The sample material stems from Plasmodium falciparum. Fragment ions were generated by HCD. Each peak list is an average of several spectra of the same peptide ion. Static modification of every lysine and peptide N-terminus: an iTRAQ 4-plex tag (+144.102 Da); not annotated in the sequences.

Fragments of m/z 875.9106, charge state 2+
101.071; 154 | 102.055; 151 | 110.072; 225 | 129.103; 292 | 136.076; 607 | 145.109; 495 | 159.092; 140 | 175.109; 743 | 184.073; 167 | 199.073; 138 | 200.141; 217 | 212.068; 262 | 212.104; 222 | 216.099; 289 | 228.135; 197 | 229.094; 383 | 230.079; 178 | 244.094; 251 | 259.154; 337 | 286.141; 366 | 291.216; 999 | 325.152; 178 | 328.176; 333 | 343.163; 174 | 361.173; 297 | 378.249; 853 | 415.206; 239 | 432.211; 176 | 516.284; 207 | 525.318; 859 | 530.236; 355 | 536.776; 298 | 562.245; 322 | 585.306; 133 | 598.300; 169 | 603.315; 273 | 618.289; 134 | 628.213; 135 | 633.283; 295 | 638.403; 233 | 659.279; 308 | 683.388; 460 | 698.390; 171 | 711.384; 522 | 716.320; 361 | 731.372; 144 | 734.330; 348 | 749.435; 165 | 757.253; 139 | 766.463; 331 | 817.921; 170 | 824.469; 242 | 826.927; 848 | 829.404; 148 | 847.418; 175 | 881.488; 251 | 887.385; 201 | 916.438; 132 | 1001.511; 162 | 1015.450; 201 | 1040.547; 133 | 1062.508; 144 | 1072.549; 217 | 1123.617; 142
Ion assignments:
- y1+, 291.216
- y2+, 378.249
- y3+, 525.318
- y4+, 638.403
- y5+, 766.463
- y6+, 881.488
- y8+, 1123.617
- b1+, 259.154
- b4+, 628.213
- b5+, 757.253
- y5-NH3+, 749.435
- b2-H3PO4+, 328.176
- b3-H3PO4+, 415.206
- b4-H3PO4+, 530.236
- b5-H3PO4+, 659.279
- b7-H3PO4+, 887.385
- b8-H3PO4+, 1015.450
- parent-H3PO4++, 826.927
- immonium Q, 101.071
- immonium E, 102.055
- cleaved tag, 145.109
Match: NS[+79.9663]SDEIDQIFSK
Probability: 75%
Next best: NSS[+79.9663]DEIDQIFSK 20%
Positional isomers that this scan does not fully resolve.